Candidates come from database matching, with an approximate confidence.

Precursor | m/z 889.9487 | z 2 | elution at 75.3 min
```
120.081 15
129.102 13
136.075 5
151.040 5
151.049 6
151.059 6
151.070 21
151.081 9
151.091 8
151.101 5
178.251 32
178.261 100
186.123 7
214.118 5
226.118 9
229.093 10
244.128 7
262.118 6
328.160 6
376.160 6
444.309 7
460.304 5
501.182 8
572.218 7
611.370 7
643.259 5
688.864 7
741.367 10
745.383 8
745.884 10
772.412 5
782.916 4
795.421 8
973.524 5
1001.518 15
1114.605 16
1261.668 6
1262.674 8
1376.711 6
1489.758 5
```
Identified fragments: {"120.081": "immonium F", "226.118": "b(2)-H2O", "244.128": "b(2)", "328.160": "NNV internal", "376.160": "FNN internal", "741.367": "b(6)", "745.383": "b(12)++", "745.884": "b(12)++ isotope", "973.524": "a(8)", "1001.518": "b(8)", "1114.605": "b(9)", "1261.668": "b(10)", "1262.674": "b(10) isotope", "1489.758": "b(12)"}
Best hit: DKVNFHFILFNNVDG (0.90)
Precursor error: +2.3 ppm | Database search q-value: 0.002 | Source protein: Ubiquitin carboxyl-terminal hydrolase isozyme L1 (UCHL1, P09936) | Location: 156-170 | Measured neutral mass: 1777.883 Da | Order not shown by the fragments: D1-K2, V3-H6, F7-I8, V13-G15

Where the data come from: The biological source of the sample is Homo sapiens. Sample details: material: brain tumor tissue; clinical group: medulloblastoma; extract: HLA class II immunoprecipitation (Tü39 and L243). No protease was used to prepare these peptides. Mass spectrometer Orbitrap Fusion Lumos, fragmentation HCD.